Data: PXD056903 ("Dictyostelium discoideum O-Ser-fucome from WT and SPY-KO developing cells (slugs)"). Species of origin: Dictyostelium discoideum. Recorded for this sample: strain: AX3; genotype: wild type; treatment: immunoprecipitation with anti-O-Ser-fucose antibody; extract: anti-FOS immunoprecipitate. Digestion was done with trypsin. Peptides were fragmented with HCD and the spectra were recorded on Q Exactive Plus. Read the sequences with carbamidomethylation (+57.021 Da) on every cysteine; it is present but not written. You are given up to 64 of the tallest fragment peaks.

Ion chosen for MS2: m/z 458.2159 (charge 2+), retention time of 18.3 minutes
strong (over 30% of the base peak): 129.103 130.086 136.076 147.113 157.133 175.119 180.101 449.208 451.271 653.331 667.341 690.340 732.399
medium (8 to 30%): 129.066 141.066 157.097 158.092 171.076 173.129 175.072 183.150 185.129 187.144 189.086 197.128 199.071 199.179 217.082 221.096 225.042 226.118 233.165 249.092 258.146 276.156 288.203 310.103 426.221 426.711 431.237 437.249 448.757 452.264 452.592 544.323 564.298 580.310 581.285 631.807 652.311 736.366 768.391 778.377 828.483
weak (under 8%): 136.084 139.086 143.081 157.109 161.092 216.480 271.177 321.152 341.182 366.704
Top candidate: M(ox)TSEYLR
ID confidence: 0.99
Modifications: oxidation on M1
Chemical formula: C38H62N10O14S
Monoisotopic mass: 914.4168 Da
Share of listed intensity explained: 35%
Backbone bonds with an ion: 6 of 6
Neutral mass: 914.417 Da
Matched peaks: 175.119: y(1); 288.203: y(2); 451.271: y(3); 580.310: y(4); 667.341: y(5); 768.391: y(6); 249.092: b(2); 157.109: y(1)-18; 158.092: y(1)-17; 271.177: y(2)-17; 221.096: a(2); 426.221: parent-64^2+; 449.208: parent-18^2+; 136.076: Imm-Y